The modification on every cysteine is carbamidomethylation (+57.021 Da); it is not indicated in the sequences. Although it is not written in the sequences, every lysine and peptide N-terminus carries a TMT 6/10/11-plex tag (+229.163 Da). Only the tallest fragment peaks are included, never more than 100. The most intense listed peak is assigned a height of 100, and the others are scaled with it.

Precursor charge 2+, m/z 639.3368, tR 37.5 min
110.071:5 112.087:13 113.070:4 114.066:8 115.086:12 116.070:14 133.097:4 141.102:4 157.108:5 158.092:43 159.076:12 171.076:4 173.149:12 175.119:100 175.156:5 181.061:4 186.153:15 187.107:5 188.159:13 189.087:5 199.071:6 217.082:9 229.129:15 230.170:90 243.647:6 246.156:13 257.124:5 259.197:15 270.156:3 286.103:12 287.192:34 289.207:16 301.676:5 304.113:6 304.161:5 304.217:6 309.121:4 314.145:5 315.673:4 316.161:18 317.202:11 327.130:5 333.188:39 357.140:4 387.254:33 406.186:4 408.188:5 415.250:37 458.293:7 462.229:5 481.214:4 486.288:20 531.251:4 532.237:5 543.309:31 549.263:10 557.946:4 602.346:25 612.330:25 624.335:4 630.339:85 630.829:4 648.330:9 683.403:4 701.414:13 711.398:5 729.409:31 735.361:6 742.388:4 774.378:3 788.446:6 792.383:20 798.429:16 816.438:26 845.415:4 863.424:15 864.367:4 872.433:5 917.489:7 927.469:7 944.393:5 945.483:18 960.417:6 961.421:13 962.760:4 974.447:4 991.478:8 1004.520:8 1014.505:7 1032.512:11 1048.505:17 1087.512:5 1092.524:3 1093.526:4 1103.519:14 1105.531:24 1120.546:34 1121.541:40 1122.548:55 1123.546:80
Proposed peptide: GQAGSVSESAR
Match probability: 99%
Alternatives: none found
Explained intensity: 64%; From protein: Frizzled-6 (FZD6, O60353); Protein positions: 637-647; Protein's organism: Homo sapiens
Peak identities: 112.087 (Imm-R-NH3) | 157.108 (y1-H2O) | 158.092 (y1-NH3) | 159.076 (internal SA) | 175.119 (y1) | 187.107 (internal SV) | 189.087 (internal SE-CO) | 199.071 (internal SE-H2O) | 217.082 (internal SE) | 229.129 (y2-NH3) | 230.170 (intact tag) | 246.156 (y2) | 257.124 (internal QAG) | 259.197 (a1) | 286.103 (internal SES-H2O) | 287.192 (b1) | 304.113 (internal SES) | 316.161 (y3-NH3) | 333.188 (y3) | 387.254 (a2) | 415.250 (b2) | 458.293 (a3) | 462.229 (y4) | 486.288 (b3) | 531.251 (y5-H2O) | 532.237 (y5-NH3) | 543.309 (b4) | 549.263 (y5) | 602.346 (a5) | 612.330 (b5-H2O) | 630.339 (b5) | 648.330 (y6) | 701.414 (a6) | 711.398 (b6-H2O) | 729.409 (b6) | 735.361 (y7) | 774.378 (y8-H2O) | 788.446 (a7) | 792.383 (y8) | 798.429 (b7-H2O) | 816.438 (b7) | 845.415 (y9-H2O) | 863.424 (y9) | 917.489 (a8) | 927.469 (b8-H2O) | 945.483 (b8) | 974.447 (y10-NH3) | 991.478 (y10) | 1004.520 (a9) | 1014.505 (b9-H2O) | 1032.512 (b9)

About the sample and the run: Source organism: Homo sapiens. Digest: trypsin. The mass spectrometer used for acquisition was Q Exactive.